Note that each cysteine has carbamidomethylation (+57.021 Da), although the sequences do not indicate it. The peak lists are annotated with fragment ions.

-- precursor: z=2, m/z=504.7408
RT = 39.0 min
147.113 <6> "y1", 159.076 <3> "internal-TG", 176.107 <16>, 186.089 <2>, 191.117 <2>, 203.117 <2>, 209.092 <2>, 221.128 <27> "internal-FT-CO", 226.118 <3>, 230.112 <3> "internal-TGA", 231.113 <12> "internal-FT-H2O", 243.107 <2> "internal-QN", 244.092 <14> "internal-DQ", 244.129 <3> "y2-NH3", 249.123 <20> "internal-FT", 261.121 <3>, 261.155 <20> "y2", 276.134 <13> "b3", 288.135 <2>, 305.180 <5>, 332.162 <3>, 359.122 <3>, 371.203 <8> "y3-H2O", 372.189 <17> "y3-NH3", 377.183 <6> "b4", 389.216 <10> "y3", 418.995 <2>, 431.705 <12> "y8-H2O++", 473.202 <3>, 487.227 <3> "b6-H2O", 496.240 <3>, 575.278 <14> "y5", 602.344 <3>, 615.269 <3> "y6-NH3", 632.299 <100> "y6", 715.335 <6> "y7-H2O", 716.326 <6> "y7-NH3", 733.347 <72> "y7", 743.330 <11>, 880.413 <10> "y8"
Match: GAFTGADQNK (confidence 99%)
Modified residues: none | Molecular formula: C42H65N13O16 | Precursor mass error: -0.2 ppm | Bonds covered: 7 of 9 | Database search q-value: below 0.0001 | Residues the ladder does not order: G1-A2, A6-D7

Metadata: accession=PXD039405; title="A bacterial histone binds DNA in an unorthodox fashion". Sample conditions: organism: Bdellovibrio bacteriovorus; material: cells; extract: whole cell extract; method: Q Exactive, HCD, 120 min gradient. The peptides result from digestion with trypsin. The experiment used HCD for fragmentation.